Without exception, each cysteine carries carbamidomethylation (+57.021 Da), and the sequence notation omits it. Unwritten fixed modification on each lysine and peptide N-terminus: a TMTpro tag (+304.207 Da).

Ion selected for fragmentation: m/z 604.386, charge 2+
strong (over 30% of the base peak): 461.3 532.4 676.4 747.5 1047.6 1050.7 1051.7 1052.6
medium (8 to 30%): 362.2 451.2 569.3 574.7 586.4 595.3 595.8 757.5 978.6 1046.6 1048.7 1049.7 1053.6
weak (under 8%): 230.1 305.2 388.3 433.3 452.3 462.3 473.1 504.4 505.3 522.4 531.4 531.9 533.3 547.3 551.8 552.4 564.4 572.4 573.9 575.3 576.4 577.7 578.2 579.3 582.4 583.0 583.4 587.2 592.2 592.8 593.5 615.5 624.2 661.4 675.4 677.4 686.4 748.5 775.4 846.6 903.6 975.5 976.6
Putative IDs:
1. GVAPGAK	confident
Modifications: only the fixed ones; Chemical formula: C42[13C]14H96N10[15N]4O14; Bonds covered: 6 of 6
Peak annotations: b1 362.2, y1 451.2, y1 isotope 452.3, b2 461.3, b2 isotope 462.3, y2-NH3 505.3, y2 522.4, b3 532.4, b3 isotope 533.3, y3 579.3, prec-H2O 2+ 595.3, y4 676.4, y4 isotope 677.4, b5 686.4, y5 747.5, y5 isotope 748.5, b6 757.5, y6 846.6

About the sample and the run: The biological source of the sample is Streptomyces formicae. Sample conditions: material: whole-cell biomass; medium: SFM agar; time: 5 days growth. The digestion used trypsin. MS instrument: Orbitrap Eclipse | fragmentation: CID. Fragments were measured at unit resolution, so match them within 0.5 m/z.